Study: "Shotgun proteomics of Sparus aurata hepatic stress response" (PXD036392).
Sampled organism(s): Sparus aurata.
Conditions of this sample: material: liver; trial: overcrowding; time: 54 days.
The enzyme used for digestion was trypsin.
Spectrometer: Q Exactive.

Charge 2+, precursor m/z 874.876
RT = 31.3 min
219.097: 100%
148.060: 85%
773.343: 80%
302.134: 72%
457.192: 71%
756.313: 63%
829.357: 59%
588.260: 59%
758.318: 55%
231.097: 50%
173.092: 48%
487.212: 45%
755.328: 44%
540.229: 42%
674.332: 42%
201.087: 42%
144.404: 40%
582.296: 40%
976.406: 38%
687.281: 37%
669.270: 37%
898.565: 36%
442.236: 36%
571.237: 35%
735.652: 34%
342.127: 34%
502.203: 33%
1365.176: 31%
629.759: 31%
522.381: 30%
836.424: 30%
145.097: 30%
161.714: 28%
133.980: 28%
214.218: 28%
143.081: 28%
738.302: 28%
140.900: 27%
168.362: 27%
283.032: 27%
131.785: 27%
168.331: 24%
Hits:
  TAENATGQPTEETEAAE - 90%
Elemental formula: C69H109N19O34 | Monoisotopic mass: 1747.7384 Da | Explained intensity: 52% | Cleavages seen: 7 of 16 | Protein: Proliferation-associated 2G4, a (PA2G4, A0A671WCM6) | Organism: Sparus aurata | Precursor neutral mass: 1747.737 Da | Order not fixed by the main ion series: T1-A2, N4-A5, G7-Q8, P9-A15
Peak assignments: 219.097 [y2] | 148.060 [y1] | 773.343 [b8] | 302.134 [b3] | 457.192 [int. PTEE] | 756.313 [b8-NH3] | 588.260 [b6] | 231.097 [int. TE] | 173.092 [b2] | 487.212 [b5] | 755.328 [b8-H2O] | 201.087 [y2-H2O] | 976.406 [y9] | 687.281 [int. PTEETE] | 571.237 [b6-NH3] | 145.097 [a2] | 143.081 [int. AA]